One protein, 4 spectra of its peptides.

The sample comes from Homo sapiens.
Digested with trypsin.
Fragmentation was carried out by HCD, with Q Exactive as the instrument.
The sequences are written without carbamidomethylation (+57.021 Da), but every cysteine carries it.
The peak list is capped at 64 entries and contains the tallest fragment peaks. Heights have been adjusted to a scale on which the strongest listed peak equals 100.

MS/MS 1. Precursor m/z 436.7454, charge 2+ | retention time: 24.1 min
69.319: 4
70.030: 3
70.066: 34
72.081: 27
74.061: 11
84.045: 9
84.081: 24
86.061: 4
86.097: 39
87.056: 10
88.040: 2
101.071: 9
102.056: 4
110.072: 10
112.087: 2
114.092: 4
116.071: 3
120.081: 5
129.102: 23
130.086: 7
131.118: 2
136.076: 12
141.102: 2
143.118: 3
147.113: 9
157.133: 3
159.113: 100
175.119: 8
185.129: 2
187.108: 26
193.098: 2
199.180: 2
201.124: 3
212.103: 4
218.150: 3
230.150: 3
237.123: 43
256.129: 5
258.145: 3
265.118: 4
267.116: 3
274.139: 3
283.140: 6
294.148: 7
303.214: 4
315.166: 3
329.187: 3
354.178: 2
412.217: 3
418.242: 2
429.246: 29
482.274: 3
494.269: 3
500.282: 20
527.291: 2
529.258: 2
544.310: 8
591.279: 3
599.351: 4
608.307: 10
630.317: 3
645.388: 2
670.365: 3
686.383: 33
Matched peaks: Imm-P = 70.066, Imm-V = 72.081, Imm-K-NH3 = 84.081, Imm-N = 87.056, y1-H2O = 129.102, y1-NH3 = 130.086, y1 = 147.113, a2 = 159.113, b2 = 187.108, y2-NH3 = 201.124, internal PN = 212.103, y2 = 218.150, b3-H2O = 256.129, internal SVA = 258.145, b3 = 274.139, internal APN = 283.140, y3-NH3 = 315.166, internal APNA = 354.178, y4-NH3 = 412.217, y4 = 429.246, y5 = 500.282, y6 = 599.351, y7 = 686.383
Peptide: SVSVAPNAK (99%)

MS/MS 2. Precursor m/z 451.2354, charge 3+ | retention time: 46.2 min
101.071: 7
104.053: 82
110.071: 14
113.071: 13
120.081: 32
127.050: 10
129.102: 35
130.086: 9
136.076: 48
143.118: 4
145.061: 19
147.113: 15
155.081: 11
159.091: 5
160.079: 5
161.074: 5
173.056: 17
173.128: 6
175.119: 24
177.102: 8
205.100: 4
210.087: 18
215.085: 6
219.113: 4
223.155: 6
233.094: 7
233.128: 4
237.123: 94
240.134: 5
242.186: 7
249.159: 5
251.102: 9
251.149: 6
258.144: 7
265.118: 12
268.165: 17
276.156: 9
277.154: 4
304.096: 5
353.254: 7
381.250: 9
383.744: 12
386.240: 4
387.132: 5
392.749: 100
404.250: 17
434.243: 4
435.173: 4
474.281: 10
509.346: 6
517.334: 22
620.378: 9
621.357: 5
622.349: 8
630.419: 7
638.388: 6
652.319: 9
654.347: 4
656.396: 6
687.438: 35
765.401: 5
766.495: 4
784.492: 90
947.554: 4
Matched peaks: Imm-M = 104.053, y1-H2O = 129.102, y1-NH3 = 130.086, Imm-Y = 136.076, a2 = 145.061, y1 = 147.113, internal PG = 155.081, b2 = 173.056, internal MT-CO = 205.100, internal MT-H2O = 215.085, internal MT = 233.094, internal TY-CO = 237.123, internal IK = 242.186, y2-H2O = 258.144, internal TY = 265.118, internal PGI = 268.165, y2 = 276.156, b3 = 304.096, internal PGII = 381.250, y7-H2O 2+ = 383.744, y3-H2O = 386.240, b4-H2O = 387.132, y7 2+ = 392.749, y3 = 404.250, y8 2+ = 474.281, internal PGIIK = 509.346, y4 = 517.334, y5 = 630.419, internal PGIIKE = 638.388, y6 = 687.438, y7 = 784.492, y8 = 947.554
Peptide: DGMTYPGIIKEK (99%)

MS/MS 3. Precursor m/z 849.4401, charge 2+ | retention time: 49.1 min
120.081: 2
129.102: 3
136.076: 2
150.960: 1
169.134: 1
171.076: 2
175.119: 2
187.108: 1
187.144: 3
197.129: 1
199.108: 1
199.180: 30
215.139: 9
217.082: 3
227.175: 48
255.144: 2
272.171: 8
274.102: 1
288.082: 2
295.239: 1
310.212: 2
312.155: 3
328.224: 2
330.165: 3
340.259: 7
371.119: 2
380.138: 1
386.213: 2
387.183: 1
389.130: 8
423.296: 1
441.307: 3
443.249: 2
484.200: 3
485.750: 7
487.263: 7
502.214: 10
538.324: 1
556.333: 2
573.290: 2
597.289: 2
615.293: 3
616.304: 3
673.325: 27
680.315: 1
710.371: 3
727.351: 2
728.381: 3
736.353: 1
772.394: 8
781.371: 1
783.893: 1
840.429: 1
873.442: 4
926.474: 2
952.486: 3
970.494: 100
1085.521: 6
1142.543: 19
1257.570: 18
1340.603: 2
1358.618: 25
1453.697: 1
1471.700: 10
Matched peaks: y1 = 175.119, internal LT-CO = 187.144, internal LT-H2O = 197.129, internal PT = 199.108, a2 = 199.180, internal LT = 215.139, internal TD = 217.082, b2 = 227.175, y2-NH3 = 255.144, y2 = 272.171, internal TDG = 274.102, internal DGD = 288.082, internal LLT-H2O = 310.212, internal LTD-H2O = 312.155, internal LLT = 328.224, internal LTD = 330.165, b3 = 340.259, y3 = 386.213, internal TDGD = 389.130, b4-H2O = 423.296, b4 = 441.307, internal LLTD = 443.249, y9 2+ = 485.750, y4 = 487.263, b5-H2O = 538.324, b5 = 556.333, y5 = 616.304, y6 = 673.325, b7-H2O = 710.371, y14-H2O 2+ = 727.351, b7 = 728.381, y14 2+ = 736.353, y7 = 772.394, y15-H2O 2+ = 783.893, prec-H2O 2+ = 840.429, y8 = 873.442, b9 = 926.474, y9-H2O = 952.486, y9 = 970.494, y10 = 1085.521, y11 = 1142.543, y12 = 1257.570, y13-H2O = 1340.603, y13 = 1358.618, y14-H2O = 1453.697, y14 = 1471.700
Peptide: ILLTDGDPTVGETNPR (99%)

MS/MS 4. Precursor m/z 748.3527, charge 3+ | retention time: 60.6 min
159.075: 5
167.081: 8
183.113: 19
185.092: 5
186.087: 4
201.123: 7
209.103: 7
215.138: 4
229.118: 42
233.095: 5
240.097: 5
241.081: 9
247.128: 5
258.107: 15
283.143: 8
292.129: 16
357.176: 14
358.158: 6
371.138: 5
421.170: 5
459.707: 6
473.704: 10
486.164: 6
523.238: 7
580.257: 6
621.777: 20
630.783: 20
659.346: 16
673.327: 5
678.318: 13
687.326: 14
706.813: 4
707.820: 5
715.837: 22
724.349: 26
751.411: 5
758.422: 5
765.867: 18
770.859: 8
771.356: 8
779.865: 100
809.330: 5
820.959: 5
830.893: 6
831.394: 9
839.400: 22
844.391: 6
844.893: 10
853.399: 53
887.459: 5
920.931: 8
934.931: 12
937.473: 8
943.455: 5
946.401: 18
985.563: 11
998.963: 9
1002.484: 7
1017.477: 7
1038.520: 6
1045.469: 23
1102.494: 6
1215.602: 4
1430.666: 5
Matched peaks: internal GT = 159.075, internal GQ = 186.087, internal TL = 215.138, y2-H2O = 229.118, internal QE-H2O = 240.097, y2 = 247.128, internal QE = 258.107, internal YQ = 292.129, y3-H2O = 357.176, y3-NH3 = 358.158, internal YQE = 421.170, b8 2+ = 473.704, b9 2+ = 523.238, b11 2+ = 580.257, b12-H2O 2+ = 621.777, b12 2+ = 630.783, b13-H2O 2+ = 678.318, b13 2+ = 687.326, b14 2+ = 715.837, b15-H2O 2+ = 770.859, b15-NH3 2+ = 771.356, b15 2+ = 779.865, b16-H2O 2+ = 844.391, b16-NH3 2+ = 844.893, b16 2+ = 853.399, b17 2+ = 934.931, b8 = 946.401, b18 2+ = 998.963, a9 = 1017.477, b9 = 1045.469, b10 = 1102.494, b14 = 1430.666
Peptide: DTDRFSSHVGGTLGQFYQEV (99%)

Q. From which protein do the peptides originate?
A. Inter-alpha-trypsin inhibitor heavy chain H4 (ITIH4, Q14624).

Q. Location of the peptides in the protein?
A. DGMTYPGIIKEK (87-98), SVSVAPNAK (131-139), ILLTDGDPTVGETNPR (381-396), DTDRFSSHVGGTLGQFYQEV (863-882).

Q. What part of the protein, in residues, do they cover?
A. 6% of the sequence (57 out of 930 residues).